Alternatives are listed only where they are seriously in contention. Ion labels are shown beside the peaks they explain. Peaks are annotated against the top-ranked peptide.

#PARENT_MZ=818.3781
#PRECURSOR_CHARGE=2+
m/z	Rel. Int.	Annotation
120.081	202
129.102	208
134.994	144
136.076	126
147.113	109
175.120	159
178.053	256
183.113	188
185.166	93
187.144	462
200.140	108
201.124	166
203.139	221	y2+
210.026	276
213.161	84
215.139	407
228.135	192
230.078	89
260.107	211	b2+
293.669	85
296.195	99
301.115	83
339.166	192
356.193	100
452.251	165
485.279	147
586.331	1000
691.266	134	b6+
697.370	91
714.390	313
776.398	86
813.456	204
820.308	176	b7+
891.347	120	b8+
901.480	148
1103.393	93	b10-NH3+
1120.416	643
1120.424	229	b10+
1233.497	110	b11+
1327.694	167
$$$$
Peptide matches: {"MQSDTQEANDIVTLA": 0.99}
Share of listed intensity explained: 16%
Bonds covered: 7 of 14
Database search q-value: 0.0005
Neutral mass: 1634.742 Da
Specificity: one end was not made by the enzyme
Residues whose order the peaks leave open: M1-Q2, S3-Q6, N9-D10, V12-T13, L14-A15

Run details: Species listed for the study: Chlamydomonas reinhardtii and Saccharomyces cerevisiae. Experimental condition: material: cell lysate; medium: full medium with 2% glucose; extract: GFP-Trap co-immunoprecipitation, on-bead tryptic digest. Digestion: trypsin. The instrument used was Q Exactive HF. The software merged each recognised isotope cluster into one peak at charge 1.